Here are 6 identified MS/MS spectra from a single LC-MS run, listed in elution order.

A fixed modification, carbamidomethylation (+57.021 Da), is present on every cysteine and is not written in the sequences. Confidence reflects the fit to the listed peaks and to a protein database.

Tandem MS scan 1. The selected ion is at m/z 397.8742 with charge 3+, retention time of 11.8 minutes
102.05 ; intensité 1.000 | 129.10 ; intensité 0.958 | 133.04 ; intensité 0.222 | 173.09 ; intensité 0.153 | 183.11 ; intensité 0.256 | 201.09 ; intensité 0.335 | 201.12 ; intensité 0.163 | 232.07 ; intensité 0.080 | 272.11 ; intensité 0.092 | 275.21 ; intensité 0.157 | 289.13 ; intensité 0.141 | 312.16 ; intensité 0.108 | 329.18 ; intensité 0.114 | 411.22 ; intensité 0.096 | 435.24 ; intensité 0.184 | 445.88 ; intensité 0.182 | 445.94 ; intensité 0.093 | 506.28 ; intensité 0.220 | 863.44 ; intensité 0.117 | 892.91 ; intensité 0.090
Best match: KAEVEEACKK, probability 0.90
Elemental formula: C49H86N14O18S
Intensity explained: 72%
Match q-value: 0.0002
From protein: Phosphate acetyltransferase (HMPREF9195_00377, A0AA87NUD3)
Position in protein: 50-59
Order taken from the database: K1-E3, V4-E6
Peak labels: 275.21 [y2], 435.24 [y3], 506.28 [y4], 863.44 [y7], 329.18 [b3], 129.10 [y1-18], 183.11 [b2-17], 312.16 [b3-17], 411.22 [b4-17], 102.05 [imm E], 133.04 [imm C(cam)]

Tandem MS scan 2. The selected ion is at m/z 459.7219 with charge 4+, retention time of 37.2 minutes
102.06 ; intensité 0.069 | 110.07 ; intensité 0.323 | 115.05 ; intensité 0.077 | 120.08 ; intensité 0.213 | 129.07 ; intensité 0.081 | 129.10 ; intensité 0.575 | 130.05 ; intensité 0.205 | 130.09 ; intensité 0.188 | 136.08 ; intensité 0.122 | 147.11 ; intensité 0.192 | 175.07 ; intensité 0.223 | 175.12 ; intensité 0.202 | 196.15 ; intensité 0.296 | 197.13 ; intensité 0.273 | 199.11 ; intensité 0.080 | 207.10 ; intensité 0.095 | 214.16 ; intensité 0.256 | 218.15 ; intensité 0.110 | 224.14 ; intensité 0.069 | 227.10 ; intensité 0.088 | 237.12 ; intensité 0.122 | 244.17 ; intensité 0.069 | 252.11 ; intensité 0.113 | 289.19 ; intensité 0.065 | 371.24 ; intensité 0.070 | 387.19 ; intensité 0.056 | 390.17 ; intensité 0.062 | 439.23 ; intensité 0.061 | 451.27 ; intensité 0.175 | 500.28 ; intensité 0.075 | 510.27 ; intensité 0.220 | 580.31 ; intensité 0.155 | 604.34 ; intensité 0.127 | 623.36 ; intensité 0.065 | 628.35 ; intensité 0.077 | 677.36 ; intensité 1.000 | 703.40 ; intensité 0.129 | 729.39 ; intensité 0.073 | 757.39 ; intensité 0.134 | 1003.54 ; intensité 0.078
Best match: DSGGHFTMDGKVDSLAAK, probability 0.90
Elemental formula: C77H122N22O28S
Intensity explained: 36%
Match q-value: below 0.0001
From protein: Major surface protein (HMPREF9195_00983, A0AA87NTL4)
Position in protein: 101-118
Order taken from the database: D1-M8, D9-K11, D13-L15
Peak labels: 147.11 [y1], 218.15 [y2], 289.19 [y3], 604.34 [y6], 703.40 [y7], 1003.54 [y10], 129.10 [y1-18], 130.09 [y1-17], 175.07 [a2], 252.11 [GGH internal], 387.19 [DSLA internal], 110.07 [imm H], 120.08 [imm F]
Apparently also in the isolation window: TRLEQEIATYR [z=3] - 175.12 [y1], 371.24 [b3], 439.23 [y3], 500.28 [b4], 510.27 [y4], 628.35 [b5], 757.39 [b6]

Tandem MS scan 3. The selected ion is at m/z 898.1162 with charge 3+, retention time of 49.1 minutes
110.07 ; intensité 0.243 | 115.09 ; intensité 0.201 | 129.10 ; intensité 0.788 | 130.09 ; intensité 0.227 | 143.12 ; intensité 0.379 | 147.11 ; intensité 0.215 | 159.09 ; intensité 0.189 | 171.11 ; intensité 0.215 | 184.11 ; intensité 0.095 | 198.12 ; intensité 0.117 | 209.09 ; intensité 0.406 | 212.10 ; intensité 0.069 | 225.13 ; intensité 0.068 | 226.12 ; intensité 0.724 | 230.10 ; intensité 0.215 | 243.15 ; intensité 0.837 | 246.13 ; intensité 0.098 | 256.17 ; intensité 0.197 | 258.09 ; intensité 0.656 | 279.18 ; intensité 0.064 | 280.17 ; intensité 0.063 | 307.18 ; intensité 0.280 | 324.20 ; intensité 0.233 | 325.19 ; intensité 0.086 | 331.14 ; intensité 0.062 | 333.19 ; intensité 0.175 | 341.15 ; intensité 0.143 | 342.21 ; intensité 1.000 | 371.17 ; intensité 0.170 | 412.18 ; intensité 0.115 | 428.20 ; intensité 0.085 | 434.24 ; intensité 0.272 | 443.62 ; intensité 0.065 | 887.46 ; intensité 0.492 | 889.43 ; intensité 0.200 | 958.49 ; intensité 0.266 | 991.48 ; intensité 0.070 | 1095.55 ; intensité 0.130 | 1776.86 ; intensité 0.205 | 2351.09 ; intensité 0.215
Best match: NKVPCIGFGPGAEAQAHAPNEITWK, probability 0.90
Elemental formula: C120H182N34O35S
Intensity explained: 83%
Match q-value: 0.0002
From protein: Peptidase M20 dimerisation domain-containing protein (HMPREF9195_00458, A0AA87TFN8)
Position in protein: 403-427
Order taken from the database: N1-K2, P4-F8, G9-A16, P19-I22
Peak labels: 147.11 [y1], 333.19 [y2], 434.24 [y3], 887.46 [y7], 958.49 [y8], 1095.55 [y9], 1776.86 [y17], 2351.09 [y22], 243.15 [b2], 342.21 [b3], 129.10 [y1-18], 130.09 [y1-17], 225.13 [b2-18], 226.12 [b2-17], 324.20 [b3-18], 325.19 [b3-17], 143.12 [IG-28 internal], 171.11 [IG internal], 184.11 [PN-28 internal], 212.10 [PN internal], 230.10 [PC-28 internal], 258.09 [PC internal], 331.14 [CIG internal], 341.15 [PNE internal], 371.17 [PCI internal], 412.18 [APNE internal], 428.20 [PCIG internal], 110.07 [imm H], 159.09 [imm W]

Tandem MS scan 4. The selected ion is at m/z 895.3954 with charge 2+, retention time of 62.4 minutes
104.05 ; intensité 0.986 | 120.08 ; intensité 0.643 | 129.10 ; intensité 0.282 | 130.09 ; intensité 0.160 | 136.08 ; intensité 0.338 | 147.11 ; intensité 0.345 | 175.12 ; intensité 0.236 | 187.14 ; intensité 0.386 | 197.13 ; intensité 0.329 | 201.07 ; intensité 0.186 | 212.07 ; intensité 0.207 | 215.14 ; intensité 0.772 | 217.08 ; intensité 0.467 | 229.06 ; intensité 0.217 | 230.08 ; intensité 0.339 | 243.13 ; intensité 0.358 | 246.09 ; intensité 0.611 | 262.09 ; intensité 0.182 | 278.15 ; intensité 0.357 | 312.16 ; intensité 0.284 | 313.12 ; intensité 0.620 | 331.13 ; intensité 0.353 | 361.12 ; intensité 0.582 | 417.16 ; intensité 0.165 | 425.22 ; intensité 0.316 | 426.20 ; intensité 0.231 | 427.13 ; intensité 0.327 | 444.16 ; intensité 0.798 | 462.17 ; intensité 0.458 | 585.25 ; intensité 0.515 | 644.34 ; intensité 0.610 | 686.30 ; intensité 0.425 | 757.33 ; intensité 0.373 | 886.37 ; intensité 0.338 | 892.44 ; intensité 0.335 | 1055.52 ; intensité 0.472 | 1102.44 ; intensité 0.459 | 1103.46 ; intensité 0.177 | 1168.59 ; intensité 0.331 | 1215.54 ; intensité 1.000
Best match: MNDTILTDEATCFMK, probability 0.99
Elemental formula: C74H120N18O27S3
Intensity explained: 74%
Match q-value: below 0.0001
From protein: Probable queuosine precursor transporter (HMPREF9195_00878, A0AA87NTU5)
Position in protein: 1-15
Order taken from the database: M1-N2, T7-D8
Peak labels: 147.11 [y1], 278.15 [y2], 425.22 [y3], 585.25 [y4], 686.30 [y5], 757.33 [y6], 886.37 [y7], 1102.44 [y9], 1215.54 [y10], 246.09 [b2], 361.12 [b3], 462.17 [b4], 129.10 [y1-18], 130.09 [y1-17], 229.06 [b2-17], 444.16 [b4-18], 187.14 [TI-28 internal], 197.13 [TI-18 internal], 215.14 [TI internal], 217.08 [DT internal], 230.08 [ND internal], 262.09 [TC internal], 313.12 [NDT-18 internal], 331.13 [NDT internal], 104.05 [imm M], 120.08 [imm F]

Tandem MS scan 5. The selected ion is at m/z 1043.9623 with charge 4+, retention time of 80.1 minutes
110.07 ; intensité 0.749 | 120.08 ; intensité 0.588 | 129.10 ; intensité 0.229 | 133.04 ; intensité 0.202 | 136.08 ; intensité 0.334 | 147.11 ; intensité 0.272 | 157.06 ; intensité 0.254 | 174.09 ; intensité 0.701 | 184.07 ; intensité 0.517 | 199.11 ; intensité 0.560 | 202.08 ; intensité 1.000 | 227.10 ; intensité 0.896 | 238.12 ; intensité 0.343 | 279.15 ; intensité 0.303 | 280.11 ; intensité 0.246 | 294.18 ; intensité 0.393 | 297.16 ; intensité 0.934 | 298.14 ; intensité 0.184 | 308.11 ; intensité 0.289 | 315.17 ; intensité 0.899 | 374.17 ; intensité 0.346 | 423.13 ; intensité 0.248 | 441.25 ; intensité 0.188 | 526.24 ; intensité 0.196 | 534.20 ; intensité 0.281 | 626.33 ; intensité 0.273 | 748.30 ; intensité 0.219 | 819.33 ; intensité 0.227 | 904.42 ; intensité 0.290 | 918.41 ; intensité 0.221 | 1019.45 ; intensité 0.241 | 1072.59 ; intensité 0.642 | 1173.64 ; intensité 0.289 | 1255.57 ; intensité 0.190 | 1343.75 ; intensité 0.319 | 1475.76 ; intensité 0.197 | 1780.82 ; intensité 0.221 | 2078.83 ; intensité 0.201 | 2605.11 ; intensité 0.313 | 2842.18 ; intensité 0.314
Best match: NSIPEFCVDAVVHTPYGAHPAQCYNYYDYDANFFK, probability 0.90
Elemental formula: C191H258N46O57S2
Intensity explained: 72%
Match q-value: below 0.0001
From protein: Glutaconate CoA-transferase subunit A (HMPREF9195_01431, A0AA87NU66)
Position in protein: 229-263
Order taken from the database: N1-S2, P4-V12, H13-Y27, Y29-D30, A31-N32
Peak labels: 147.11 [y1], 294.18 [y2], 441.25 [y3], 626.33 [y5], 904.42 [y7], 1019.45 [y8], 2842.18 [y23], 202.08 [b2], 315.17 [b3], 129.10 [y1-18], 184.07 [b2-18], 297.16 [b3-18], 298.14 [b3-17], 174.09 [a2], 199.11 [TP internal], 227.10 [PE internal], 308.11 [FC internal], 374.17 [PEF internal], 526.24 [PYGAH internal], 534.20 [PEFC internal], 748.30 [PEFCVD internal], 110.07 [imm H], 120.08 [imm F], 133.04 [imm C(cam)], 136.08 [imm Y]

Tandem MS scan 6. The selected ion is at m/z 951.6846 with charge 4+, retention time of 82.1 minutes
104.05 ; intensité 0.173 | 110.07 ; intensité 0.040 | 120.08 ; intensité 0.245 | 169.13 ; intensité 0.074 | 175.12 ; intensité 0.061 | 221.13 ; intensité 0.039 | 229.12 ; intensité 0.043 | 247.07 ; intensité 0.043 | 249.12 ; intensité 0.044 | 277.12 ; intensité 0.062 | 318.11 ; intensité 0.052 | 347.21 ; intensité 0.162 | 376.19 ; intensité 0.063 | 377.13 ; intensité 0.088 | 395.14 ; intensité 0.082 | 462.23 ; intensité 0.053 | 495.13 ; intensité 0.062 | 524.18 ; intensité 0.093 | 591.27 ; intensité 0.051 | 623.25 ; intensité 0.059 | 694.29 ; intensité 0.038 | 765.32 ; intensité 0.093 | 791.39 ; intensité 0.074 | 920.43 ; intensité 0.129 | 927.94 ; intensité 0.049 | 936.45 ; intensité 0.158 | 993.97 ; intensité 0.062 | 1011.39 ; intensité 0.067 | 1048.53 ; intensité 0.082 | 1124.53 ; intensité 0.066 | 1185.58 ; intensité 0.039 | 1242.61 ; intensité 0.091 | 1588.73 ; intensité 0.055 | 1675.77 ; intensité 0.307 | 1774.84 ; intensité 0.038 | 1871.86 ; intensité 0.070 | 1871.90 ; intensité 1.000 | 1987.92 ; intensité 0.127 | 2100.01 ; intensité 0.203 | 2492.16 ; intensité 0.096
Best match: CSFEVAAMDLGMGSTFLDPVSSQMGHKESIEDTAR, probability 0.99
Elemental formula: C159H251N43O57S4
Intensity explained: 91%
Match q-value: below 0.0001
From protein: Ornithine carbamoyltransferase (HMPREF9195_01151, A0AA87TEX5)
Position in protein: 62-96
Order taken from the database: C1-F3, M8-D9, L10-M12, G13-F16, S22-M24, S29-I30, T33-A34
Peak labels: 175.12 [y1], 347.21 [y3], 462.23 [y4], 591.27 [y5], 791.39 [y7], 920.43 [y8], 1048.53 [y9], 1185.58 [y10], 1242.61 [y11], 1588.73 [y14], 1675.77 [y15], 1774.84 [y16], 1871.90 [y17], 936.45 [y17^2+], 993.97 [y18^2+], 2100.01 [y19], 2492.16 [y23], 395.14 [b3], 524.18 [b4], 623.25 [b5], 694.29 [b6], 765.32 [b7], 1011.39 [b9], 927.94 [y17-17^2+], 377.13 [b3-18], 221.13 [TF-28 internal], 229.12 [EV internal], 247.07 [MD internal], 249.12 [TF internal], 277.12 [FE internal], 318.11 [AMD internal], 376.19 [FEV internal], 104.05 [imm M], 110.07 [imm H], 120.08 [imm F]

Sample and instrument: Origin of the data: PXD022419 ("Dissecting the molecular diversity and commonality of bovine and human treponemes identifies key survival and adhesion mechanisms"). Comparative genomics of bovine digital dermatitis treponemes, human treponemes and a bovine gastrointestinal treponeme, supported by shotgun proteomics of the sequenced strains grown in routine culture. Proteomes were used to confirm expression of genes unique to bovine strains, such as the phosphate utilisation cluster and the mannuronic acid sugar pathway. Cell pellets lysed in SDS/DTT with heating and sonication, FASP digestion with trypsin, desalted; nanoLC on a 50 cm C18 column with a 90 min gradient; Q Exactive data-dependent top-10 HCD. Conditions of this sample: material: cell pellet. The digest was prepared with trypsin. Spectra were acquired on Q Exactive.